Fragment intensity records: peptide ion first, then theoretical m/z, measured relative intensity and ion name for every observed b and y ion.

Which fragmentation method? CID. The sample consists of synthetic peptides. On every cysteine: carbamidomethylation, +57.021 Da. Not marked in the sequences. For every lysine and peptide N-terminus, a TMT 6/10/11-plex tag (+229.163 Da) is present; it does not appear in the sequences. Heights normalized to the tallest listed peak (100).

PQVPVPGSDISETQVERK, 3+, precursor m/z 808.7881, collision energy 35
266.69/5 (y2 2+)
376.28/8 (y1)
455.28/32 (b2)
495.30/11 (y6 2+)
532.38/4 (y2)
554.35/34 (b3)
559.82/2 (y7 2+)
603.34/4 (y8 2+)
651.40/5 (b4)
659.88/56 (y9 2+)
661.42/8 (y3)
717.39/2 (y10 2+)
750.47/33 (b5)
760.49/6 (y4)
789.42/5 (y12 2+)
837.95/100 (y13 2+)
887.48/6 (y14 2+)
888.55/3 (y5)
904.55/2 (b7)
936.01/97 (y15 2+)
985.54/13 (y16 2+)
989.59/4 (y6)
991.58/2 (b8)
1025.04/4 (b17 2+)
1049.57/1 (y17 2+)
1106.60/17 (b9)
1118.64/1 (y7)
1205.67/5 (y8)
1219.69/2 (b10)
1318.75/3 (y9)
1435.76/3 (b12)
1520.81/2 (y11)
1674.89/7 (y13)
1871.01/4 (y15)
1892.98/2 (b16)

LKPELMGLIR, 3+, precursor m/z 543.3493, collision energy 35
175.12/17 (y1)
229.66/3 (y4 2+)
288.20/2 (y2)
343.25/22 (b1)
350.76/86 (b2 2+)
399.29/3 (b3 2+)
401.29/1 (y3)
458.31/15 (y4)
464.77/85 (y8 2+)
585.87/16 (b6 2+)
589.35/11 (y5)
614.38/87 (b7 2+)
643.40/36 (y9 2+)
670.92/100 (b8 2+)
700.51/31 (b2)
702.43/29 (y6)
727.46/37 (b9 2+)
831.48/2 (y7)
926.61/1 (b4)
928.53/46 (y8)
1227.75/1 (b7)
1340.84/1 (b8)

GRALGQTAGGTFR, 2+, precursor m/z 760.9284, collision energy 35
287.19/9 (b1)
304.66/6 (y6 2+)
322.19/9 (y2)
406.75/6 (b6 2+)
423.24/3 (y3)
443.29/41 (b2)
457.27/9 (b7 2+)
480.26/6 (y4)
492.79/12 (b8 2+)
514.33/9 (b3)
521.30/16 (b9 2+)
537.28/19 (y5)
549.81/28 (b10 2+)
600.34/53 (b11 2+)
608.32/28 (y6)
617.84/6 (y12 2+)
627.41/16 (b4)
673.87/94 (b12 2+)
684.44/53 (b5)
709.36/59 (y7)
812.49/19 (b6)
837.42/9 (y8)
894.44/47 (y9)
913.54/12 (b7)
984.58/22 (b8)
1007.53/50 (y10)
1041.60/16 (b9)
1078.56/100 (y11)
1098.62/16 (b10)
1199.67/22 (b11)
1346.74/81 (b12)

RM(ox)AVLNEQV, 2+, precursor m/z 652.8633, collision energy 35
246.14/5 (y2)
352.21/3 (b4 2+)
375.19/2 (y3)
386.27/8 (b1)
408.75/6 (b5 2+)
465.77/25 (b6 2+)
489.23/6 (y4)
530.29/64 (b7 2+)
533.31/8 (b2)
594.32/100 (b8 2+)
602.31/13 (y5)
604.34/52 (b3)
701.38/2 (y6)
703.41/17 (b4)
816.50/15 (b5)
919.46/3 (y8)
930.54/8 (b6)
1059.58/11 (b7)

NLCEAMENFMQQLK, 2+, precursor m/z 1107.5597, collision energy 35
344.21/24 (b1)
376.28/48 (y1)
457.30/23 (b2)
489.36/22 (y2)
569.32/2 (y7 2+)
617.42/71 (y3)
699.36/2 (y9 2+)
745.48/31 (y4)
746.37/86 (b4)
817.41/70 (b5)
876.52/58 (y5)
879.41/3 (y12 2+)
948.45/66 (b6)
1023.59/52 (y6)
1077.49/100 (b7)
1137.63/85 (y7)
1191.53/47 (b8)
1266.67/37 (y8)
1338.60/71 (b9)
1397.71/48 (y9)
1468.75/70 (y10)
1469.64/63 (b10)
1597.79/72 (y11)
1725.76/25 (b12)
1757.82/43 (y12)
1838.84/39 (b13)
1870.91/12 (y13)

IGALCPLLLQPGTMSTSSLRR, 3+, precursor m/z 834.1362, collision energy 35
331.22/2 (y2)
343.25/13 (b1)
360.21/2 (y6 2+)
400.28/10 (b2)
403.73/2 (y7 2+)
444.30/3 (y3)
469.25/4 (y8 2+)
471.31/23 (b3)
519.77/6 (y9 2+)
531.34/3 (y4)
548.28/5 (y10 2+)
584.40/28 (b4)
596.81/35 (y11 2+)
618.37/7 (y5)
660.84/11 (y12 2+)
717.38/14 (y13 2+)
719.42/10 (y6)
744.43/85 (b5)
773.92/9 (y14 2+)
806.45/32 (y7)
841.48/2 (b6)
878.99/29 (y16 2+)
937.49/9 (y8)
954.56/41 (b7)
959.01/24 (y17 2+)
1015.55/20 (y18 2+)
1038.54/8 (y9)
1051.07/11 (y19 2+)
1067.65/25 (b8)
1079.58/100 (y20 2+)
1095.56/4 (y10)
1163.64/45 (b20 2+)
1180.73/20 (b9)
1192.61/26 (y11)
1308.79/15 (b10)
1320.67/4 (y12)
1433.75/2 (y13)

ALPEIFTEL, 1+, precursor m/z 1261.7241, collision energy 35
414.29/20 (b2)
640.39/29 (b4)
753.47/41 (b5)
848.44/18 (y7)
900.54/41 (b6)
961.52/10 (y8)
1001.59/23 (b7)
1130.63/100 (b8)

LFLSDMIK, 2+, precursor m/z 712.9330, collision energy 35
343.25/41 (b1)
376.28/43 (y1)
489.36/16 (y2)
490.32/53 (b2)
603.41/33 (b3)
620.40/100 (y3)
690.44/11 (b4)
735.43/17 (y4)
805.47/96 (b5)
822.46/49 (y5)
935.54/32 (y6)
936.51/41 (b6)
1049.59/19 (b7)
1082.61/46 (y7)

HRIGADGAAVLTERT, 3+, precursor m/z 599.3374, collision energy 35
262.17/1 (b2 2+)
276.17/7 (y2)
310.17/3 (y5 2+)
347.22/1 (b4 2+)
367.23/3 (b1)
382.74/3 (b5 2+)
405.21/3 (y3)
440.25/100 (b6 2+)
459.26/3 (y9 2+)
468.76/5 (b7 2+)
504.28/14 (b8 2+)
506.26/11 (y4)
516.77/5 (y10 2+)
523.33/3 (b2)
539.80/24 (b9 2+)
580.80/8 (y12 2+)
589.34/20 (b10 2+)
619.34/18 (y5)
645.88/20 (b11 2+)
696.40/9 (b12 2+)
715.39/3 (y14 2+)
718.41/9 (y6)
760.92/22 (b13 2+)
789.45/9 (y7)
860.48/3 (y8)
879.50/3 (b6)
917.51/51 (y9)
1078.60/1 (b9)

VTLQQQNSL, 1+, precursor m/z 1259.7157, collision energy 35
430.29/19 (b2)
461.24/1 (y4)
543.37/33 (b3)
589.29/2 (y5)
671.43/82 (b4)
717.35/3 (y6)
799.49/79 (b5)
830.44/3 (y7)
927.55/89 (b6)
931.48/8 (y8)
1041.59/100 (b7)
1128.62/94 (b8)

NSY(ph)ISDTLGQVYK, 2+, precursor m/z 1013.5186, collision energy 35
344.21/13 (b1)
376.28/29 (y1)
431.25/5 (b2)
539.34/51 (y2)
638.41/26 (y3)
674.27/4 (b3)
766.47/13 (y4)
787.36/26 (b4)
823.49/57 (y5)
841.92/1 (y12 2+)
874.39/9 (b5)
936.57/27 (y6)
989.42/92 (b6)
1037.62/100 (y7)
1090.47/5 (b7)
1152.65/12 (y8)
1203.55/8 (b8)
1239.68/32 (y9)
1260.57/8 (b9)
1352.76/15 (y10)
1388.63/15 (b10)
1487.70/22 (b11)
1595.79/3 (y11)
1650.76/13 (b12)
1682.82/10 (y12)